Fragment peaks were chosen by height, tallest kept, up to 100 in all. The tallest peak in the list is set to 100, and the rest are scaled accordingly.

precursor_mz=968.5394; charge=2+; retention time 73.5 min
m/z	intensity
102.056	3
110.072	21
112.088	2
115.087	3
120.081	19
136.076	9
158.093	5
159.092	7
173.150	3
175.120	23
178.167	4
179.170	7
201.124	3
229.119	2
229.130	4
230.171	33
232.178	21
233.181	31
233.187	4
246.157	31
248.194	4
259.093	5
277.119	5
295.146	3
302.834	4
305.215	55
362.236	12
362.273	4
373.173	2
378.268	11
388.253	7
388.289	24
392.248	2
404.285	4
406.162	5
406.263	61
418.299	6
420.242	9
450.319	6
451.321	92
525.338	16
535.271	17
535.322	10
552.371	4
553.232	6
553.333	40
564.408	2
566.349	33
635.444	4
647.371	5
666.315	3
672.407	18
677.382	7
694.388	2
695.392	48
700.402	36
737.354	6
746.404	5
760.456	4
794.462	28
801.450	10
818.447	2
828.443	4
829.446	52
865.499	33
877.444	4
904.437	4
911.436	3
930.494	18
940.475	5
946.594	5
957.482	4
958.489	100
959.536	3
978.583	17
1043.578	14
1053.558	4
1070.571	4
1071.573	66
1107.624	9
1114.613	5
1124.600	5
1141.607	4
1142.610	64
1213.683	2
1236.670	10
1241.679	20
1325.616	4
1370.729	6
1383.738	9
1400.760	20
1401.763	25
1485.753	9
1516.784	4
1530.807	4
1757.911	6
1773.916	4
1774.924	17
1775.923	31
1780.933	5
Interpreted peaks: y1 +K[TMTpro] 451.32; y2 +D 566.35; y3 +E 695.39; y4 +V 794.46; y5 +A 865.50; y6 +L 978.58; y7 +E 1107.62; y8 +E 1236.67; y9 +F 1383.74; y10 +F 1530.81; b1 +[TMTpro]-T 406.26; b2 +F 553.33; b3 +F 700.40; b4 +E 829.45; b5 +E 958.49; b6 +L 1071.57; b7 +A 1142.61; b8 +V 1241.68; b9 +E 1370.73; b10 +D 1485.75; y3-H2O 677.38; b2-H2O 535.32; b5-H2O 940.48; b6-H2O 1053.56; b7-H2O 1124.60; a1 378.27; a2 525.34; a3 672.41; a4 801.45; a5 930.49; a6 1043.58; a7 1114.61; a8 1213.68; precursor-H2O^2+ 959.54; internal-VE-CO 201.12; internal-VE 229.12; internal-EE 259.09; internal-FE 277.12; internal-FF 295.15; internal-FEE 406.16; internal-FFEE 553.23; E immonium 102.06; F immonium 120.08; whole tag 305.22
Putative IDs: {"[TMTpro]-TFFEELAVEDK[TMTpro]": "99%"}
Mods: a TMTpro tag on the N-terminus and a TMTpro tag on K11
Molecular formula: C77[13C]14H140N14[15N]4O27
Calculated mass: 1935.0486 Da
Precursor mass error: +8.1 ppm
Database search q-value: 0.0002
From protein: ATP-binding cassette sub-family F member 1 (Abcf1, Q6P542)
Protein positions: 40-50
Measured neutral mass: 1935.064 Da

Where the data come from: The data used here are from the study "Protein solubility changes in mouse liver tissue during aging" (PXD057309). The sample analysed here came from Mus musculus. Experimental condition: run type: fraction series; material: liver; fraction: 40. Digestion of the proteins employed trypsin. Fragmentation by HCD; spectra measured on Orbitrap Exploris 480.